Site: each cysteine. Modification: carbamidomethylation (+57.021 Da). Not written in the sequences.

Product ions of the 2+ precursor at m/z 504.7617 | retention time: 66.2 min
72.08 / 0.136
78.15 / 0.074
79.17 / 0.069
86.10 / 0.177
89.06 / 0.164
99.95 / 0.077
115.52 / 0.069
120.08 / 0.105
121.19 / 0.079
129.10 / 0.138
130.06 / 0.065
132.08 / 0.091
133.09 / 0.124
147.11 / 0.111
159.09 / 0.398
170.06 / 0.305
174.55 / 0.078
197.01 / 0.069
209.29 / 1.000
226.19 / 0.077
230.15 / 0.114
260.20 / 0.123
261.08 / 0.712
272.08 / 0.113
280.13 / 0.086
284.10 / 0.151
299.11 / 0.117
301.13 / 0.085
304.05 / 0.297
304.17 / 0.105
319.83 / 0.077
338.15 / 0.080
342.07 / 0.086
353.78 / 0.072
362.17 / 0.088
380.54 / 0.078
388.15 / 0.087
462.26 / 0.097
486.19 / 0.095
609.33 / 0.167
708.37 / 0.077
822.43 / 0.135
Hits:
#1 WNVFDVTK [secure]
Modified residues: none; Bonds covered: 5 of 7; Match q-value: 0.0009; Source protein: Peroxisomal catalase (Q9XZD5); Protein positions: 283-290; Taxon: Toxoplasma gondii; Order not shown by the fragments: D5-T7
Ion assignments: 72.08 is imm V, 120.08 is imm F, 129.10 is y1-H2O, 147.11 is y1, 159.09 is imm W, 230.15 is y2-H2O, 284.10 is b2-NH3, 301.13 is b2, 362.17 is int VFD, 462.26 is y4, 609.33 is y5, 822.43 is y7

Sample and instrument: Organism of origin: Toxoplasma gondii. Proteolysis was carried out with trypsin. The instrument used was Q Exactive HF.